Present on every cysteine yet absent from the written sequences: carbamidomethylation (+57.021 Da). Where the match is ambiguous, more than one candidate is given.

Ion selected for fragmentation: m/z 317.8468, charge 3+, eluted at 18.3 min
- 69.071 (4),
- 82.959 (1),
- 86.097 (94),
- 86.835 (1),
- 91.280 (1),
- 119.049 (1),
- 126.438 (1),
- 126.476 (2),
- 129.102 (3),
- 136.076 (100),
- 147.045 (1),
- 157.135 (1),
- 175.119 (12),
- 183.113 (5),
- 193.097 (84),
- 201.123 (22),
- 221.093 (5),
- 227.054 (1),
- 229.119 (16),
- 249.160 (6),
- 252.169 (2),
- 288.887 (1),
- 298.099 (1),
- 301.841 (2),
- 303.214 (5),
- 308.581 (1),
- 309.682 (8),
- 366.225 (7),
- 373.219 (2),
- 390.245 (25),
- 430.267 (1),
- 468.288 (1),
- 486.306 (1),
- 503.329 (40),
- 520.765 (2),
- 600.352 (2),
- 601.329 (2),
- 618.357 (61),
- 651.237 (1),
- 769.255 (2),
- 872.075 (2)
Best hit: GYIDLSKR [0.99]
Molecular formula: C42H70N12O13; Calculated mass: 950.5185 Da; Error: +0.0 ppm; Bond coverage: 6 of 7; Protein: Eukaryotic translation initiation factor 2 subunit alpha (SMACR_00938, A0A8S8ZPQ3); Residues: 81-88; Residues the ladder does not order: G1-Y2
Interpreted peaks: y1 = 175.119 | y2 = 303.214 | y3 = 390.245 | y4 = 503.329 | y4++ = 252.169 | y5 = 618.357 | y5++ = 309.682 | y6++ = 366.225 | b2 = 221.093 | y3-NH3 = 373.219 | y4-NH3 = 486.306 | y5-H2O = 600.352 | y5-NH3 = 601.329 | a2 = 193.097 | int. LS-H2O = 183.113 | int. LS = 201.123 | int. ID = 229.119 | imm. L/I = 86.097 | imm. Y = 136.076

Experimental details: Species sampled: Sordaria macrospora. Digestion of the proteins employed trypsin.